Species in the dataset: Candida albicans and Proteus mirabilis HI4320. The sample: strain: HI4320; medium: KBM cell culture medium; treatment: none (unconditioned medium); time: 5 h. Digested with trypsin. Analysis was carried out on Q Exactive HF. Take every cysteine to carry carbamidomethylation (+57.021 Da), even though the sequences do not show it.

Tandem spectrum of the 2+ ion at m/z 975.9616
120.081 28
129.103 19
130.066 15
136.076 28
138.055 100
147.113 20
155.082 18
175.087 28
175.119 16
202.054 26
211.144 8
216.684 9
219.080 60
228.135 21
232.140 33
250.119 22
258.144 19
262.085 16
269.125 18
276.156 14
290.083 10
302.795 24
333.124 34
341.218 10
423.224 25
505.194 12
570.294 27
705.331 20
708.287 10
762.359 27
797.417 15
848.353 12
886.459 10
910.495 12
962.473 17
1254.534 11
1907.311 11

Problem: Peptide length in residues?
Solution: It has 16 residues.

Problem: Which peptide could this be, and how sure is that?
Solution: AM[+15.9949]NYSTEDILNLFFEK (prob. 99%)

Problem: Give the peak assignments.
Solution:
- imm. F, 120.081
- y1-H2O+, 129.103
- imm. Y, 136.076
- y1+, 147.113
- b2-CH4SO+, 155.082
- b2+, 219.080
- y2-H2O+, 258.144
- b3-CH4SO+, 269.125
- y2+, 276.156
- b3+, 333.124
- internal ILN, 341.218
- y3+, 423.224
- y4+, 570.294
- y6+, 797.417
- y7+, 910.495

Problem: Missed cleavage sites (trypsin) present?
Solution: Count: 0.

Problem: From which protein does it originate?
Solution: DNA-directed RNA polymerase subunit beta (rpoB, B4EYU9, Proteus mirabilis), residues 212 to 227.